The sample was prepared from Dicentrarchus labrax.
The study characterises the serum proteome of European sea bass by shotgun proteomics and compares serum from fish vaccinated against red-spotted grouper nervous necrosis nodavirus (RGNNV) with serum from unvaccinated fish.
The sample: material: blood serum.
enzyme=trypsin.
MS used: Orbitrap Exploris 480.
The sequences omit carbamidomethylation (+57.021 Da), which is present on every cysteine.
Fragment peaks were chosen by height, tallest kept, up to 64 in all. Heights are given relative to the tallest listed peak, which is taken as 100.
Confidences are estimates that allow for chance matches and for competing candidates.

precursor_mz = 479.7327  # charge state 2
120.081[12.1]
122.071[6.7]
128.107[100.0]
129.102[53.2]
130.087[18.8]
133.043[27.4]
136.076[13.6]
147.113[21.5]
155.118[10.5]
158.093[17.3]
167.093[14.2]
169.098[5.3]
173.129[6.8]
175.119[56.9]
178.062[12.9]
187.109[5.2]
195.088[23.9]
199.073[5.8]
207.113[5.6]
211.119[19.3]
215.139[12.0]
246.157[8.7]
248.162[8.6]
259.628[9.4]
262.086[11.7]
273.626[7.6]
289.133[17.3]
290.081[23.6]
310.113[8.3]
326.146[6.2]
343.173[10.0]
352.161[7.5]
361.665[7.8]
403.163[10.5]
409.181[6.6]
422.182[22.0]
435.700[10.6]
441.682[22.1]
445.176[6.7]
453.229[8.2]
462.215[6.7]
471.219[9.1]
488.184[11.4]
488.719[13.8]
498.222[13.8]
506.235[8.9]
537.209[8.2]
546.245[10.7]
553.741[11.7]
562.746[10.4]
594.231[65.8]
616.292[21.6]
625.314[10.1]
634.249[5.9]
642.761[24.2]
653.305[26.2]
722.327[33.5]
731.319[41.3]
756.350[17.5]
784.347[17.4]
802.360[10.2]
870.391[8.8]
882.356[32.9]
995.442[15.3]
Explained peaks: 175.119 is y1 +R, 453.229 is y3 +FM, 616.292 is y4 +Y, 731.319 is y5 +D, 343.173 is b3 +ARD, 506.235 is b4 +Y, 653.305 is b5 +F, 784.347 is b6 +M, 158.093 is y1-17, 289.133 is y2-17, 870.391 is y6-17, 435.700 is y6-17^2, 211.119 is b2-17, 326.146 is b3-17, 625.314 is a5, 756.350 is a6, 471.219 is precursor-17^2, 120.081 is F immonium, 136.076 is Y immonium
Suggested sequence: ARDYFMR [firm]
Modifications: none; Chemical formula: C42H63N13O11S; Theoretical neutral mass: 957.4491 Da; Matched intensity: 30%; Backbone bonds with an ion: 5 of 6; Specificity: one end was not made by the enzyme